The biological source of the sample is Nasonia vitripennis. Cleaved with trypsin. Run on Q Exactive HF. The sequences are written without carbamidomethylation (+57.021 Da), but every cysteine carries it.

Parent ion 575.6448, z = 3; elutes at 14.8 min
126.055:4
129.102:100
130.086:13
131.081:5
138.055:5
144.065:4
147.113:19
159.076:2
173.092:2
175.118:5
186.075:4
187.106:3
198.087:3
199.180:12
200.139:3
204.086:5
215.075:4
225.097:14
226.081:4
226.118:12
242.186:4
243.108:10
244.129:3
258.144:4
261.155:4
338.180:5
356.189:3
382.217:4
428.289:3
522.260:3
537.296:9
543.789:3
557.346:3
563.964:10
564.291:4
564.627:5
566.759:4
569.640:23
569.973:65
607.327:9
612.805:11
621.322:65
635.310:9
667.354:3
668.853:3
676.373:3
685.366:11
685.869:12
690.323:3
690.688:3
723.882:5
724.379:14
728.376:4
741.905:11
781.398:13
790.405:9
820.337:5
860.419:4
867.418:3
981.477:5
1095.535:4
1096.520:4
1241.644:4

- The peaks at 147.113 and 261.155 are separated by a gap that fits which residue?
  The spacing of 114.042 matches asparagine (N), whose residue mass is 114.043.

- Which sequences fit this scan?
  * QNIKPQRPQPYNNK - 99%

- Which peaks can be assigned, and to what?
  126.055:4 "?"
129.102:100 "y1-H2O"
130.086:13 "y1-NH3"
131.081:5 "y2^2"
138.055:5 "?"
144.065:4 "?"
147.113:19 "y1"
159.076:2 "?"
173.092:2 "?"
175.118:5 "?"
186.075:4 "?"
187.106:3 "?"
198.087:3 "?"
199.180:12 "?"
200.139:3 "?"
204.086:5 "?"
215.075:4 "?"
225.097:14 "b2-H2O"
226.081:4 "b2-NH3"
226.118:12 "internal PQ"
242.186:4 "internal IK"
243.108:10 "b2"
244.129:3 "y2-NH3"
258.144:4 "?"
261.155:4 "y2"
338.180:5 "b3-H2O"
356.189:3 "b3"
382.217:4 "internal PQR"
428.289:3 "?"
522.260:3 "?"
537.296:9 "b9-NH3^2"
543.789:3 "?"
557.346:3 "?"
563.964:10 "?"
564.291:4 "y9-NH3^2"
564.627:5 "?"
566.759:4 "?"
569.640:23 "parent-H2O^3"
569.973:65 "parent-NH3^3"
607.327:9 "internal PQRPQ"
612.805:11 "y10-NH3^2"
621.322:65 "y10^2"
635.310:9 "y5"
667.354:3 "b11-NH3^2"
668.853:3 "?"
676.373:3 "?"
685.366:11 "y11^2"
685.869:12 "y11^2 M+1"
690.323:3 "?"
690.688:3 "?"
723.882:5 "b12-H2O^2"
724.379:14 "b12-NH3^2"
728.376:4 "?"
741.905:11 "y12^2"
781.398:13 "b13-NH3^2"
790.405:9 "y13-NH3^2"
820.337:5 "?"
860.419:4 "y7"
867.418:3 "?"
981.477:5 "?"
1095.535:4 "?"
1096.520:4 "?"
1241.644:4 "y10"

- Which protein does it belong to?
  C2H2-type domain-containing protein (A0A7M7H6M0), residues 141 to 154; number of other genes with the same peptide: 1.